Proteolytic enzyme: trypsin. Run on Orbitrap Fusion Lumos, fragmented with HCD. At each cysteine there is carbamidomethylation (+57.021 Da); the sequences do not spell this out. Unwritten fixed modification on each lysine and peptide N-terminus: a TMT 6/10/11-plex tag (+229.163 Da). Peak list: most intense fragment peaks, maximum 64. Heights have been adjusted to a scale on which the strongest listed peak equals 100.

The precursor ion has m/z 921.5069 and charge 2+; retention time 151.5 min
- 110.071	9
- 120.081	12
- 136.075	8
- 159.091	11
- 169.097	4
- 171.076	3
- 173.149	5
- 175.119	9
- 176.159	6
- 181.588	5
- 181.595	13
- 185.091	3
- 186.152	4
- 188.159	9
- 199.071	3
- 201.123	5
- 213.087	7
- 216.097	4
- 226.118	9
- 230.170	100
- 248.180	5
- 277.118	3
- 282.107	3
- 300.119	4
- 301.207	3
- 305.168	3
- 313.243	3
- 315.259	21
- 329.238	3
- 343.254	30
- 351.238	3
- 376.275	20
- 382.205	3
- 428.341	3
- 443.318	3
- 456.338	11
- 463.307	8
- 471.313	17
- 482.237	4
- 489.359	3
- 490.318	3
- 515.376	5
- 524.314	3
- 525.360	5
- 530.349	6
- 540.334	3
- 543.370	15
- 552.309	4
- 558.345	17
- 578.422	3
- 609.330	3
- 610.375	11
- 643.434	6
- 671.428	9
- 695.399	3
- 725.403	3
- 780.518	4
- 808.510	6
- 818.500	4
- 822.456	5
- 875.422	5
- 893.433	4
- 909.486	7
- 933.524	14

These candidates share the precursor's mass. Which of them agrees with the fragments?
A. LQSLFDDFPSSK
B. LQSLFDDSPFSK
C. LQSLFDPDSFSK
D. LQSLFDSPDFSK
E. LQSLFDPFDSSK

(D)
Matched ions (b and y): 9 for A, 10 for B, 10 for C, 12 for D and 9 for E.

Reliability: 99%
Annotation: 120.081 [immonium F], 230.170 [tag ion], 282.107 [int. DSP-H2O], 300.119 [int. DSP], 315.259 [a1], 343.254 [b1], 376.275 [y1], 443.318 [a2], 463.307 [y2], 471.313 [b2], 530.349 [a3], 540.334 [b3-H2O], 558.345 [b3], 610.375 [y3], 643.434 [a4], 671.428 [b4], 725.403 [y4], 818.500 [b5], 822.456 [y5], 909.486 [y6], 933.524 [b6]